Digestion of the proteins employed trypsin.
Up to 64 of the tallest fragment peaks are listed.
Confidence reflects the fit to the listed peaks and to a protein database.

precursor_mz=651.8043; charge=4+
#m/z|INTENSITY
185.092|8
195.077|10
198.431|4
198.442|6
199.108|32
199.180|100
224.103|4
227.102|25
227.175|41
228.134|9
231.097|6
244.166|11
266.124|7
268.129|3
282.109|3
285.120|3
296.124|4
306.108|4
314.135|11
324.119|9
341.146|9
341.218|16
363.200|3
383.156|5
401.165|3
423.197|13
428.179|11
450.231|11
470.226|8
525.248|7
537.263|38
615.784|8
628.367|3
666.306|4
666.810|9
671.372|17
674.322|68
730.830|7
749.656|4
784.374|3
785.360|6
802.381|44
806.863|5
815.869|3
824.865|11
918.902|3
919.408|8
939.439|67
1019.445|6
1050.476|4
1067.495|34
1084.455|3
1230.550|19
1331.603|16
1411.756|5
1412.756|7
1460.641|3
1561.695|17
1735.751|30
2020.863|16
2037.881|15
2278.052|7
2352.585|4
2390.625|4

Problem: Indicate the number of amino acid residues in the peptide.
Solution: Residue count: 23.

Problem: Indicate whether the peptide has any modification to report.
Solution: Modifications to report: none.

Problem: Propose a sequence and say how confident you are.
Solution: IINPESNTSSTETYQHQHSSTSR 99%

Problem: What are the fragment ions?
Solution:
199.108,int PE-CO
199.180,a(2)
227.102,int PE
227.175,b(2)
228.134,int IN
231.097,int TE
266.124,int QH
268.129,y(7)+++
296.124,int PES-H2O
314.135,int PES
341.146,int NPE
341.218,b(3)
363.200,y(3)
428.179,int NPES
450.231,y(4)
470.226,y(8)++
525.248,y(9)-H2O++
537.263,y(5)
615.784,y(10)++
666.306,y(11)++
674.322,y(6)
730.830,y(12)++
784.374,y(7)-H2O
785.360,y(7)-NH3
802.381,y(7)
815.869,y(14)-H2O++
824.865,y(14)++
918.902,y(16)++
939.439,y(8)
1019.445,y(18)++
1050.476,y(9)-NH3
1067.495,y(9)
1230.550,y(10)
1331.603,y(11)
1460.641,y(12)
1561.695,y(13)
1735.751,y(15)
2020.863,y(18)-NH3
2037.881,y(18)

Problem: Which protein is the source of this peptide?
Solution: Phosphorylase b kinase regulatory subunit (A0A3Q0KPK2), residues 788 to 810; the same sequence is also encoded elsewhere (other genes: 1).

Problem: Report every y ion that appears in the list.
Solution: y3, y4, y5, y6, y7, y8, y9, y10, y11, y12, y13, y14, y15, y16 and y18.

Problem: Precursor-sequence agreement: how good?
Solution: Against the calculated m/z of 651.8035, the error is +1.3 ppm.

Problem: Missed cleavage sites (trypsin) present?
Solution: Count: 0.